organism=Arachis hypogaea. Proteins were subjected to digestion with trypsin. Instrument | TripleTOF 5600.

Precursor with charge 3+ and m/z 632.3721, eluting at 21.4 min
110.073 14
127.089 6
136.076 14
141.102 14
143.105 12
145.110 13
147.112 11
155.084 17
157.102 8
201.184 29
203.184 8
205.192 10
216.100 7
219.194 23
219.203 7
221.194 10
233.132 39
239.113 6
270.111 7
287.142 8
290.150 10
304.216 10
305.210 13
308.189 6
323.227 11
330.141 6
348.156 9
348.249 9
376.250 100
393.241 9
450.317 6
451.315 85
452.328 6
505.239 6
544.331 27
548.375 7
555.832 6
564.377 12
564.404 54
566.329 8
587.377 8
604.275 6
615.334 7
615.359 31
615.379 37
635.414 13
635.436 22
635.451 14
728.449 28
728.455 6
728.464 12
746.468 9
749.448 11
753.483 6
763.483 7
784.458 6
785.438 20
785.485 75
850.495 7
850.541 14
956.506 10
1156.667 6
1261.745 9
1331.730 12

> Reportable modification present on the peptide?
Yes, an iTRAQ 8-plex tag on the N-terminus and an iTRAQ 8-plex tag on K13.

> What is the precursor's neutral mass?
Taking the proton mass 1.00728 off the m/z and then multiplying by 3 gives 1894.094 Da.

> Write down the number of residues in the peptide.
Peptide length = 13 residues.

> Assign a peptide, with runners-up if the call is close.
1. (+304.21)-APAALGPYSQAIK(+304.21), confident

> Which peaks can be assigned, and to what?
| m/z | ion |
|---|---|
| 136.076 | Imm-Y |
| 155.084 | int GP |
| 216.100 | int SQ |
| 348.156 | int PYS |
| 348.249 | a1 |
| 376.250 | b1 |
| 451.315 | y1 |
| 544.331 | b3 |
| 555.832 | y7++ |
| 564.404 | y2 |
| 615.379 | b4 |
| 635.436 | y3 |
| 728.464 | b5 |
| 746.468 | y4-NH3 |
| 763.483 | y4 |
| 785.485 | b6 |
| 850.541 | y5 |
| 1331.730 | b11 |

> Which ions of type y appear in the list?
y1, y2, y3, y4, y5 and y7.

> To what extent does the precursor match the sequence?
Theoretical m/z = 632.3785, thus error = -10.2 ppm.

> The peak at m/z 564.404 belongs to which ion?
The signal at m/z 564.404 is annotated y2: the last 2 residues (IK), charge 1+.